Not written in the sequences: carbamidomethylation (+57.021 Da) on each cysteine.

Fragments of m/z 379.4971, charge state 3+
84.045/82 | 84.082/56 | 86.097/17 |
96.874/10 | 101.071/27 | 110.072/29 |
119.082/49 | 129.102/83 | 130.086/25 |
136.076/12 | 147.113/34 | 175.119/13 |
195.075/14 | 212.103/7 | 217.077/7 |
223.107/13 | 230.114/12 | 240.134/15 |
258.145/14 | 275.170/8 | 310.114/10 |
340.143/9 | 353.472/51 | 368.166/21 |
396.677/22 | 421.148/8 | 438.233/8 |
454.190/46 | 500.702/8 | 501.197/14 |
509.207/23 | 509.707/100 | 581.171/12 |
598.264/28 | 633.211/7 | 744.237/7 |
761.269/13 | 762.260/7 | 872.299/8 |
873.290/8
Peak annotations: 147.11: y1 +K, 275.17: y2 +Q, 438.23: y3 +Y, 598.26: y4 +C, 368.17: y5++ +H, 396.68: y6++ +G, 454.19: y7++ +D, 230.11: b2 +TQ, 129.10: y1-H2O, 130.09: y1-NH3, 258.15: y2-NH3, 509.71: y8-NH3++, 212.10: b2-H2O, 310.11: internal DGH, 84.05: imm. Q-NH3, 84.08: imm. K-NH3, 101.07: imm. Q, 110.07: imm. H, 136.08: imm. Y
Ranked matches:
- TQDGHCYQK | 99%
Precursor mass error: -1.9 ppm
Intensity explained: 67%
Bond coverage: 7 of 8
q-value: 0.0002
Order not shown by the fragments: T1-Q2

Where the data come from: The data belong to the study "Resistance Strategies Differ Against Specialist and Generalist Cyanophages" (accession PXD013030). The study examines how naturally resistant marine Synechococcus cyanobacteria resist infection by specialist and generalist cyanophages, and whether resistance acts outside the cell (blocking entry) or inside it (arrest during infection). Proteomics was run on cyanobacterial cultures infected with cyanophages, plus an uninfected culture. Conditions of this sample: organism: Synechococcus; treatment: cyanophage infection. Enzyme: trypsin. Instrument used: Q Exactive. Fragmentation used: HCD.